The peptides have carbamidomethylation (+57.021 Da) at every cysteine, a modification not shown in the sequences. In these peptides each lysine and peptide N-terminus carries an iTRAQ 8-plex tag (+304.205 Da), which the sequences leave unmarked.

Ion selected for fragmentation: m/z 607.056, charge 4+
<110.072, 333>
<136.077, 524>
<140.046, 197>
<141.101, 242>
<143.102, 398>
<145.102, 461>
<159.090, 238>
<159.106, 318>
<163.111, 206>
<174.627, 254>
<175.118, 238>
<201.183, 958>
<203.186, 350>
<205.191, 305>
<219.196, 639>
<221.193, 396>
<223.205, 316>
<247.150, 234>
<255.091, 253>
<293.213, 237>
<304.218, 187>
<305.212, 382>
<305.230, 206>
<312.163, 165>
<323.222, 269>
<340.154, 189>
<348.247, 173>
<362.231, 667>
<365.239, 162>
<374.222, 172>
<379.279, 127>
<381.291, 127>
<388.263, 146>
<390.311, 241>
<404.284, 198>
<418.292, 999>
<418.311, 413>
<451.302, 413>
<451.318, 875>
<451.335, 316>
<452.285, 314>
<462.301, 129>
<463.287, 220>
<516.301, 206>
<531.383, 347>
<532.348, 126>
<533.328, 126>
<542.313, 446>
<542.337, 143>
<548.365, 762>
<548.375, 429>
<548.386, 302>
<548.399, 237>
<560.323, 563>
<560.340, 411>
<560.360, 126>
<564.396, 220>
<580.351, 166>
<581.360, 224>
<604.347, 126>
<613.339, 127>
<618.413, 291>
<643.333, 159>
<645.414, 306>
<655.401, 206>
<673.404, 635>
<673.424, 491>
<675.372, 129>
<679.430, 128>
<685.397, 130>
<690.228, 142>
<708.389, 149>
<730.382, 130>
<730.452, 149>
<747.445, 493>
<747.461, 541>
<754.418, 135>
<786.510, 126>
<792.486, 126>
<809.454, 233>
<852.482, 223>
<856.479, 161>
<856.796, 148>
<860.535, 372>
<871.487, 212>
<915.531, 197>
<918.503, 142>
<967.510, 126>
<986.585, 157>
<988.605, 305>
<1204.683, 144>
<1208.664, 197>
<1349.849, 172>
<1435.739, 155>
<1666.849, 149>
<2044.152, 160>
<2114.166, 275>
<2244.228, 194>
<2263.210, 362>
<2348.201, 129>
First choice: LLSELQSEDENDAEPK (prob. 99%)
PTMs: only the fixed ones
Formula: C89[13C]14H169N25[15N]2O39
Theoretical neutral mass: 2424.2481 Da
Matched intensity: 17%
Bond coverage: 9 of 15
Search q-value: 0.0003
Precursor neutral mass: 2424.195 Da
Order not fixed by the main ion series: S7-E8, D9-E14
Fragment assignments: {"305.212": "tag ion", "418.292": "b1", "451.318": "y1", "531.383": "b2", "548.375": "y2", "618.413": "b3", "730.452": "y4-H2O", "747.461": "b4", "860.535": "b5", "988.605": "b6", "1204.683": "b8"}

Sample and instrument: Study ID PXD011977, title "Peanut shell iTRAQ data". Sample from Arachis hypogaea. The sample: run type: fraction series; material: shell; extract: high-pH reversed-phase peptide fraction; itraq channels: mixed treatment conditions. Protein digestion was performed with trypsin. The instrument was TripleTOF 5600.